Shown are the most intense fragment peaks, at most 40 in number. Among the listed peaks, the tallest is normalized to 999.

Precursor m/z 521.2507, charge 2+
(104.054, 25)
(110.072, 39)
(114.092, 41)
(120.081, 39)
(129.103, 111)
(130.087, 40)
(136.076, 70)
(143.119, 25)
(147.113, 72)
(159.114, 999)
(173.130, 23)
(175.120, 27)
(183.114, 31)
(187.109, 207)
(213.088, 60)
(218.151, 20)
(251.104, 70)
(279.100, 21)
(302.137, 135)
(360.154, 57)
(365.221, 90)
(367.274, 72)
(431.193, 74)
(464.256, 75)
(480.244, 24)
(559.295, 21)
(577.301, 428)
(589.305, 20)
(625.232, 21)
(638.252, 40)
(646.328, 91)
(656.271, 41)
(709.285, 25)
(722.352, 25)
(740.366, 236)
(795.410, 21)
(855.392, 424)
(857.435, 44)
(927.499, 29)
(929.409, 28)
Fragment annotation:
147.113 y1
218.151 y2
365.221 y3
480.244 y4
577.301 y5
740.366 y6
855.392 y7
187.109 b2
302.137 b3
129.103 y1-H2O
130.087 y1-NH3
559.295 y5-H2O
722.352 y6-H2O
159.114 a2
213.088 internal PD
251.104 internal DY-CO
279.100 internal DY
360.154 internal PDF
431.193 internal PDFA
120.081 immonium F
136.076 immonium Y
Proposed peptide: SVDYPDFAK [0.99]
Calculated monoisotopic mass: 1040.4815 Da
Bond coverage: 7 of 8
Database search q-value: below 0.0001
Residues the ladder does not order: S1-V2

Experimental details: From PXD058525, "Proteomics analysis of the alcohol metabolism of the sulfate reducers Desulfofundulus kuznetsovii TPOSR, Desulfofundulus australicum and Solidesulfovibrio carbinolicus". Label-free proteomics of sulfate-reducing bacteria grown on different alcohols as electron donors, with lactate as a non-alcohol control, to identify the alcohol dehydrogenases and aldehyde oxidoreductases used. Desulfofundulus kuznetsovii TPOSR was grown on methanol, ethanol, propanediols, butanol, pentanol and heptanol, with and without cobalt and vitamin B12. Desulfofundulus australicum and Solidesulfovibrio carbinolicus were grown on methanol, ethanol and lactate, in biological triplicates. Experimental condition: material: cells; genotype: wild type; treatment: electron donor: methanol; dose: 20 mM; medium: sulfate basal medium with cobalt and vitamin B12; time: mid-exponential phase. The peptides result from digestion with trypsin. The mass spectrometer used was Orbitrap Exploris 480, with HCD as the fragmentation method.